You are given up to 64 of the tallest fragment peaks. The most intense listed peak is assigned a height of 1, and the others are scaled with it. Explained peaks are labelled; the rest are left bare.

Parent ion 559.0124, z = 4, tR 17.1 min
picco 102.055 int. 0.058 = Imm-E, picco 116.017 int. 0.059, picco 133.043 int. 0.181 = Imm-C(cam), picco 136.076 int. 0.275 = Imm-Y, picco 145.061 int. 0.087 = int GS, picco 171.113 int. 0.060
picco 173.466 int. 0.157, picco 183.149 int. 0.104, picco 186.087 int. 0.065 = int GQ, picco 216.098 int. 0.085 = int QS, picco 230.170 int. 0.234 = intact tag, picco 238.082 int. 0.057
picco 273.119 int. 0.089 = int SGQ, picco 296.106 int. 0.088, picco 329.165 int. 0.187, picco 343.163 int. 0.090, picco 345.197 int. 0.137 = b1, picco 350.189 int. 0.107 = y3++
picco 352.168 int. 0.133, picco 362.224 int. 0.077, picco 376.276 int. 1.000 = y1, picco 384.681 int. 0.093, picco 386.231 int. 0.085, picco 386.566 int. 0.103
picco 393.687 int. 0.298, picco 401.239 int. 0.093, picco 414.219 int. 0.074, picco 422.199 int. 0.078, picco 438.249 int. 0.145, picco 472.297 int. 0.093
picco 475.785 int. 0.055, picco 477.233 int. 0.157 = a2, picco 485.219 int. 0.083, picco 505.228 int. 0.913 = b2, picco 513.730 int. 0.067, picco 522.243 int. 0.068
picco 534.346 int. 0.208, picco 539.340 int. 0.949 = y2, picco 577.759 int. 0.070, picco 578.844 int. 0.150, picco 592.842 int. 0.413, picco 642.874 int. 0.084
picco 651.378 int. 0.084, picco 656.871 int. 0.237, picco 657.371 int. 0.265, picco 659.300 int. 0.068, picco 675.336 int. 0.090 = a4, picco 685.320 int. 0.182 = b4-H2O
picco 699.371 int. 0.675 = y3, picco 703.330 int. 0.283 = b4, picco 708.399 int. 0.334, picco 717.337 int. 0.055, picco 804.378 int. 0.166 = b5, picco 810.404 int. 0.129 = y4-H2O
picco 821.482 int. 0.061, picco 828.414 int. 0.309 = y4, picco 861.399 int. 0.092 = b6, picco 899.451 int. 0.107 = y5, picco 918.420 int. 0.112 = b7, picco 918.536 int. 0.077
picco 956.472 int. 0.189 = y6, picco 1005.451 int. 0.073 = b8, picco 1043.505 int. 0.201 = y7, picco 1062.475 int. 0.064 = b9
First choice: [+229.1629]-DC[+57.0215]PTTGGSGQSGAEC[+57.0215]YK[+229.1629] (0.99)
Elemental formula: C85[13C]8H147N23[15N]2O34S2
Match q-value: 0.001
Stretches of unproven order: P3-T4

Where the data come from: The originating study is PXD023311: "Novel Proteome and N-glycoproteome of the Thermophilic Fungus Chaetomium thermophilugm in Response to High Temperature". Source organism: Thermochaetoides thermophila. The sample: strain: CGMCC 3.17990; material: mycelium; medium: CCM medium; time: 3 days growth; temperature: 30, 50 and 55 °C mixed in one TMT set; fraction: 3. The digest was prepared with trypsin. Fragmentation: HCD; instrument: Q Exactive Plus.